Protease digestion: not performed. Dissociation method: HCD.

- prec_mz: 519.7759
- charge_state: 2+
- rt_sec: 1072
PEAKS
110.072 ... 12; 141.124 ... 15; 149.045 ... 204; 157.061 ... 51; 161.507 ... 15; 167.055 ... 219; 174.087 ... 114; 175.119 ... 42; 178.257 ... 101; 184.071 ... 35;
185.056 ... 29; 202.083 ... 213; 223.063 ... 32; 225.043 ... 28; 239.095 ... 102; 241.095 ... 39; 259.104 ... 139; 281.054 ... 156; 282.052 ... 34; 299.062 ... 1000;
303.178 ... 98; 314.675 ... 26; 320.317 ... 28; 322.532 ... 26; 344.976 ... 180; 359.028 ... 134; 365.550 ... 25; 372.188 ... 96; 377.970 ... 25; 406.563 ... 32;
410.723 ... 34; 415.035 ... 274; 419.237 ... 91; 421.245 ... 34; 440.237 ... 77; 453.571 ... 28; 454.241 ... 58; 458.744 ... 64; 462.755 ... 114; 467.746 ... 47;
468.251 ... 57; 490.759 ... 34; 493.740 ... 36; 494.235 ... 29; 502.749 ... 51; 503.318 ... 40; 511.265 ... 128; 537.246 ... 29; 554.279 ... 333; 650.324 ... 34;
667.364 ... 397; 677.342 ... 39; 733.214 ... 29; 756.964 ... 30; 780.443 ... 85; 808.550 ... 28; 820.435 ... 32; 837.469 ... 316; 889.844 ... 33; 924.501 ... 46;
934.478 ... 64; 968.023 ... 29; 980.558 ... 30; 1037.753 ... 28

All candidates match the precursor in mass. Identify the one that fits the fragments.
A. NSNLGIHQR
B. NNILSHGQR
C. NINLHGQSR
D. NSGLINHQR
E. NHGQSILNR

Answer: D
b and y ions matched in the spectrum: 8 for A, 4 for B, 3 for C, 13 for D and 3 for E.

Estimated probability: 99%
Fragment matches: 110.072 = H immonium, 174.087 = a2, 175.119 = y1, 184.071 = b2-H2O, 185.056 = b2-NH3, 202.083 = b2, 241.095 = b3-H2O, 259.104 = b3, 303.178 = y2, 372.188 = b4, 410.723 = y7-NH3²⁺, 419.237 = y7²⁺, 440.237 = y3, 454.241 = y8-NH3²⁺, 462.755 = y8²⁺, 511.265 = precursor-NH3²⁺, 554.279 = y4, 667.364 = y5, 780.443 = y6, 820.435 = y7-NH3, 837.469 = y7, 924.501 = y8